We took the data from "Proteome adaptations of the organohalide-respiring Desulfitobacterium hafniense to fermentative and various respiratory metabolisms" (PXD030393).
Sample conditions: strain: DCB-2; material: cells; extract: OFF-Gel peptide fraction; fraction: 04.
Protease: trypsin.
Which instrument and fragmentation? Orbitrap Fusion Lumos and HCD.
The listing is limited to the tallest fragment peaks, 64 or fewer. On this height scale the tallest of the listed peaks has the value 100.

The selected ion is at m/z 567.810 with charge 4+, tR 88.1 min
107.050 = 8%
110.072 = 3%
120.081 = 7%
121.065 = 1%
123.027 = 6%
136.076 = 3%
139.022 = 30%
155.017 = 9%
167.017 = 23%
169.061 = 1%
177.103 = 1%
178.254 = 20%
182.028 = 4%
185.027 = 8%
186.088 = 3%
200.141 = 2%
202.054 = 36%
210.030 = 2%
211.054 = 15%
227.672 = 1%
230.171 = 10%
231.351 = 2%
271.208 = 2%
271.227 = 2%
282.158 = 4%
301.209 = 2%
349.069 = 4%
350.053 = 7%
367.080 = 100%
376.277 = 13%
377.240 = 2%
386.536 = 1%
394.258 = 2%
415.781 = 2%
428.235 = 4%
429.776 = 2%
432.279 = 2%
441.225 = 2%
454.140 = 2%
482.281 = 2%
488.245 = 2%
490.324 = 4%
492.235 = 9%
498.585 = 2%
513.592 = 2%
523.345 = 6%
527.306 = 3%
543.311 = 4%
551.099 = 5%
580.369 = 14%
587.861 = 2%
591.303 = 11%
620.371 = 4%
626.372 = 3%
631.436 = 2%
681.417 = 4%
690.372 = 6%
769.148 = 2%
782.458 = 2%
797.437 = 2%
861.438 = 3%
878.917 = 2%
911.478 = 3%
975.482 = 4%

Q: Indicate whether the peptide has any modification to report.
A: Yes, the following: a TMT 6/10/11-plex tag on the N-terminus, oxidation on M1 and a TMT 6/10/11-plex tag on K17.

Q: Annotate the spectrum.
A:
y1 +K[TMT6plex]: 376.277
y2 +F: 523.345
y3 +G: 580.369
y4 +T: 681.417
y5 +T: 782.458
b2 +[TMT6plex]-M[Oxidation]D: 492.235
b3 +V: 591.303
b4 +V: 690.372
b6 +GN: 861.438
b7 +N: 975.482
b2-CH4SO: 428.235
b3-CH4SO: 527.306
b4-CH4SO: 626.372
b6-CH4SO: 797.437
b7-CH4SO: 911.478
imm F: 120.081
intact tag: 230.171

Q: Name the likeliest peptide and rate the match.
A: [TMT6plex]-M[Oxidation]DVVGNNIANVNTTGFK[TMT6plex] 99%

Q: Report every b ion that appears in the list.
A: b2, b3, b4, b6 and b7.